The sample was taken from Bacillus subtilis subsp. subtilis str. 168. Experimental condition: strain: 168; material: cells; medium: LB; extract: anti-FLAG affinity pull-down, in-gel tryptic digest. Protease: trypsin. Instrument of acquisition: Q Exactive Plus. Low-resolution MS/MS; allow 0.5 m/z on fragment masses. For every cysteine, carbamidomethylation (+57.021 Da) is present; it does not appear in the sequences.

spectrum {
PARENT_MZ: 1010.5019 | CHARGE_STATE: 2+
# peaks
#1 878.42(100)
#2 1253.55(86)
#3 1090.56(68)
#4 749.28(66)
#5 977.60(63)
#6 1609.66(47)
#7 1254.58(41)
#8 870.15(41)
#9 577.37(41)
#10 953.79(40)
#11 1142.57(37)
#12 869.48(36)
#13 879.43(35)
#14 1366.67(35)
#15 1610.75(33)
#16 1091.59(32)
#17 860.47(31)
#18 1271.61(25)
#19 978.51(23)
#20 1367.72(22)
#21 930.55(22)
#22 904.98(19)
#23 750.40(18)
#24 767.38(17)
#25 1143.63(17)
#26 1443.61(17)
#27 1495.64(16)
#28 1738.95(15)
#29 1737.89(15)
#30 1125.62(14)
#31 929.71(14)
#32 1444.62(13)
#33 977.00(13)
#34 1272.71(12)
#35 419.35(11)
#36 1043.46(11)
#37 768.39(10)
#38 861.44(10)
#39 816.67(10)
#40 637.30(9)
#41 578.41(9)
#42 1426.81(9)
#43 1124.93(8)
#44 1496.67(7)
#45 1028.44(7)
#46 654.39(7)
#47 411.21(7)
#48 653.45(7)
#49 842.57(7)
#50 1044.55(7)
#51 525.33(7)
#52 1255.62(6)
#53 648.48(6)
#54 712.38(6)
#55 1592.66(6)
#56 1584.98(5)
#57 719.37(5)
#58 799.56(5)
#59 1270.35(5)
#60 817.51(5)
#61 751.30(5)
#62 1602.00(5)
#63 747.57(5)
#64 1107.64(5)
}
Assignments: 419.35 y5, 577.37 y7, 749.28 y9, 878.42 y10, 977.60 y11, 1090.56 y12, 1253.55 y13, 1366.67 y14, 1495.64 y15, 1609.66 y16, 1737.89 y17, 869.48 y17(2+), 904.98 y18(2+), 953.79 y19(2+), 411.21 b4, 525.33 b5, 654.39 b6, 767.38 b7, 930.55 b8, 1043.46 b9, 1142.57 b10, 1271.61 b11, 1443.61 b13, 1592.66 y16-NH3, 637.30 b6-NH3, 1125.62 b10-NH3, 578.41 y7 M+1, 768.39 b7 M+1, 879.43 y10 M+1, 978.51 y11 M+1, 1044.55 b9 M+1, 1091.59 y12 M+1, 1143.63 b10 M+1, 1254.58 y13 M+1, 1272.71 b11 M+1, 1367.72 y14 M+1, 1444.62 b13 M+1, 1496.67 y15 M+1, 1610.75 y16 M+1, 1738.95 y17 M+1
Candidate peptides:
* NPAKNELYLVEGDSAGGSAK - 99%
Mods: none | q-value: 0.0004 | Source protein: DNA topoisomerase 4 subunit B (parE, Q59192) | Organism: Bacillus subtilis | Neutral mass: 2018.989 Da